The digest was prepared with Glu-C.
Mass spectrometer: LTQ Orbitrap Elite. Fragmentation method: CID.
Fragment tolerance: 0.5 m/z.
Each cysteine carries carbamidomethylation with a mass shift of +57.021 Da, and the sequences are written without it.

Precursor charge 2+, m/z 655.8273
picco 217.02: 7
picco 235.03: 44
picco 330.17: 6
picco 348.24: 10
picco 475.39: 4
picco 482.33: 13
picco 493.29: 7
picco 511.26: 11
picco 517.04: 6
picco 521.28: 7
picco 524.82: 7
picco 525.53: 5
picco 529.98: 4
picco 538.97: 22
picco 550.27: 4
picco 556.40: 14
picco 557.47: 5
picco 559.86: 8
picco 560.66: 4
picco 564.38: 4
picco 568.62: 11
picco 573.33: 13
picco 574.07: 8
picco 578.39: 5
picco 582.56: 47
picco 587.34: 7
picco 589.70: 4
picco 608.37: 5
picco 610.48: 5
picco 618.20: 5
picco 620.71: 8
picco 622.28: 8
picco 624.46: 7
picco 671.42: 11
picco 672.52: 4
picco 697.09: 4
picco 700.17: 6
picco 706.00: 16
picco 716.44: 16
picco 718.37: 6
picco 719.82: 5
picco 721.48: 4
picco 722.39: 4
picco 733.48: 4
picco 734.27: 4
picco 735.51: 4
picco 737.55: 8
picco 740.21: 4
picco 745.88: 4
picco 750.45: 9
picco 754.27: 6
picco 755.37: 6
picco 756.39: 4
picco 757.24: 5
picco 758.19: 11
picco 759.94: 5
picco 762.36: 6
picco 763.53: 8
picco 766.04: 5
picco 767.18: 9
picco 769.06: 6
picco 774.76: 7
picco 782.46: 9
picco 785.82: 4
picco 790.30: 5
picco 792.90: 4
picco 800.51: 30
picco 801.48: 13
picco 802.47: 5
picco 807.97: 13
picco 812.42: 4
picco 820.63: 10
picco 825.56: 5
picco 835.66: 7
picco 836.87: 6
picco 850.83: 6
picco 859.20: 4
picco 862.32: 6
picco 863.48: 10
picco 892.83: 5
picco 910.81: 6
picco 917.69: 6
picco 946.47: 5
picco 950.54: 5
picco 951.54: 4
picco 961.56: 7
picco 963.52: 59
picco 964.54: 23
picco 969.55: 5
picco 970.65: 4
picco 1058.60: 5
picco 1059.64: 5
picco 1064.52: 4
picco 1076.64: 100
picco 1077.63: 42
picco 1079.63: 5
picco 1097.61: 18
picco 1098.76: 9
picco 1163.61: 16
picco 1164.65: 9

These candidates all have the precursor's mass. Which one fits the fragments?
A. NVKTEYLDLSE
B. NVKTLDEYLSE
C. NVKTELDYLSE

The answer is NVKTLDEYLSE, option B. Counting the matched b and y ions gives 11 for A, 15 for B and 12 for C.

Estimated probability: 99%
Peak identities:
235.03	y2
330.17	y3-H2O
348.24	y3
482.33	b8++
493.29	y4-H2O
511.26	y4
538.97	b9++
556.40	b5
557.47	b5 M+1
582.56	b10++
622.28	y5-H2O
671.42	b6
672.52	b6 M+1
755.37	y6
756.39	y6 M+1
782.46	b7-H2O
800.51	b7
801.48	b7 M+1
946.47	b8-NH3
963.52	b8
964.54	b8 M+1
969.55	y8
970.65	y8 M+1
1058.60	b9-H2O
1076.64	b9
1077.63	b9 M+1
1079.63	y9-H2O
1097.61	y9
1098.76	y9 M+1
1163.61	b10
1164.65	b10 M+1